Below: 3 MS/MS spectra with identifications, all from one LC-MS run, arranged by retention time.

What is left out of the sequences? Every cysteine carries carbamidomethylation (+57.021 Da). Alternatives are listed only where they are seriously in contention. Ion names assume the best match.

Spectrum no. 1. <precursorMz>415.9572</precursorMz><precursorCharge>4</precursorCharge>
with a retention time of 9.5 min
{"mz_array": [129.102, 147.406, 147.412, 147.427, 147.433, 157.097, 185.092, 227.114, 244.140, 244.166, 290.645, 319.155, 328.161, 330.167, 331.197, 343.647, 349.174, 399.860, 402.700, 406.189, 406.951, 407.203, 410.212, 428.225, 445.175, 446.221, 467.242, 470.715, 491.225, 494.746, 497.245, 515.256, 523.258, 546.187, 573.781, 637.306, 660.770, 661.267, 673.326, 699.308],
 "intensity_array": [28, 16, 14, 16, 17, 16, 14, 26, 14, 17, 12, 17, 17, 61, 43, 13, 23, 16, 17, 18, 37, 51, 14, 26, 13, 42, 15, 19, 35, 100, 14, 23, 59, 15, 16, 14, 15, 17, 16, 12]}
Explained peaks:
* 491.225 = y4
* 446.221 = y8++
* 494.746 = y9++ +P
* 330.167 = y9+++
* 523.258 = y10++ +G
* 349.174 = y10+++
* 573.781 = y11++ +T
* 244.140 = b2 +SR
* 428.225 = b4 +PS
* 515.256 = b5 +S
* 673.326 = b7 +TG
* 129.102 = y1-H2O
* 227.114 = b2-NH3
* 410.212 = b4-H2O
* 497.245 = b5-H2O
* 328.161 = b7-H2O++
* 157.097 = int. PS-CO
* 185.092 = int. PS
ID: SRPSSTGPSANKPCSK
How sure: almost certain

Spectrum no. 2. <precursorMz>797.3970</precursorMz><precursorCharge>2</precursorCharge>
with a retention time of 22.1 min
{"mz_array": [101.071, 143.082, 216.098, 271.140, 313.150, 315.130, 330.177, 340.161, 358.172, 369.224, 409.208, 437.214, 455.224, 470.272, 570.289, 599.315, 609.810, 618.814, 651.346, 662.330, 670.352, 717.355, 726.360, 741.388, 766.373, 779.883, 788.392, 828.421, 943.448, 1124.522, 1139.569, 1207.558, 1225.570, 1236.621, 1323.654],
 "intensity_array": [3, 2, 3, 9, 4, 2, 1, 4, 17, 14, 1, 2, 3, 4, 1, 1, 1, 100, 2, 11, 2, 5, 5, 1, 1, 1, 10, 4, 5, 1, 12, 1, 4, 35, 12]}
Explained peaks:
* 369.224 = y3 +PPR
* 470.272 = y4 +T
* 599.315 = y5 +E
* 670.352 = y6 +A
* 741.388 = y7 +A
* 828.421 = y8 +S
* 943.448 = y9 +D
* 1139.569 = y11 +PV
* 570.289 = y11++
* 1236.621 = y12 +P
* 618.814 = y12++
* 1323.654 = y13 +S
* 662.330 = y13++
* 726.360 = y14++ +Q
* 143.082 = b2 +AA
* 271.140 = b3 +Q
* 358.172 = b4 +S
* 455.224 = b5 +P
* 651.346 = b7 +PV
* 766.373 = b8 +D
* 1124.522 = b12
* 1225.570 = b13 +T
* 609.810 = y12-H2O++
* 717.355 = y14-H2O++
* 340.161 = b4-H2O
* 437.214 = b5-H2O
* 1207.558 = b13-H2O
* 330.177 = a4
* 788.392 = prec-H2O++
* 216.098 = int. QS
* 313.150 = int. QSP
* 409.208 = int. PPVD
* 101.071 = immonium Q
ID: AAQSPPVDSAAETPPR
How sure: almost certain

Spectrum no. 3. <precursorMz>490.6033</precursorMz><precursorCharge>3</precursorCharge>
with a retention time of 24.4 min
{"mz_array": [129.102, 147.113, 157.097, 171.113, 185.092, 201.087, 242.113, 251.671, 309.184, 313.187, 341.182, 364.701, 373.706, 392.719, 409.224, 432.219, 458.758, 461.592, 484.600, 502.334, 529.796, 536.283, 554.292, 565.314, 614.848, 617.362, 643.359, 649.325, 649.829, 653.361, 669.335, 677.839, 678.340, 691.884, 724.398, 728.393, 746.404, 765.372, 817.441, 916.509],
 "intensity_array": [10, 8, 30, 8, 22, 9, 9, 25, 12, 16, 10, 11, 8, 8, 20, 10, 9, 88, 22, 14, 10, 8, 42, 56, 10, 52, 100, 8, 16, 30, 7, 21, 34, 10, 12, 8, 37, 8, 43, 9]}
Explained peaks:
* 147.113 = y1 +K
* 502.334 = y5
* 251.671 = y5++
* 617.362 = y6 +D
* 309.184 = y6++
* 746.404 = y7 +E
* 373.706 = y7++
* 817.441 = y8 +A
* 409.224 = y8++
* 916.509 = y9 +V
* 458.758 = y9++
* 529.796 = y11++ +AA
* 565.314 = y12++ +A
* 614.848 = y13++ +V
* 643.359 = y14++ +G
* 691.884 = y15++ +P
* 461.592 = y15+++
* 185.092 = b2 +SP
* 242.113 = b3 +G
* 341.182 = b4 +V
* 554.292 = b7 +AAA
* 653.361 = b8 +V
* 724.398 = b9 +A
* 129.102 = y1-H2O
* 728.393 = y7-H2O
* 364.701 = y7-H2O++
* 536.283 = b7-H2O
* 157.097 = a2
* 313.187 = a4
* 484.600 = prec-H2O+++
* 171.113 = int. VA
* 201.087 = int. AE
ID: SPGVAAAVAEDGGLKK
How sure: almost certain

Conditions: Sample conditions: run type: standard. Method used for fragmentation: HCD. The peptides are synthetic standards.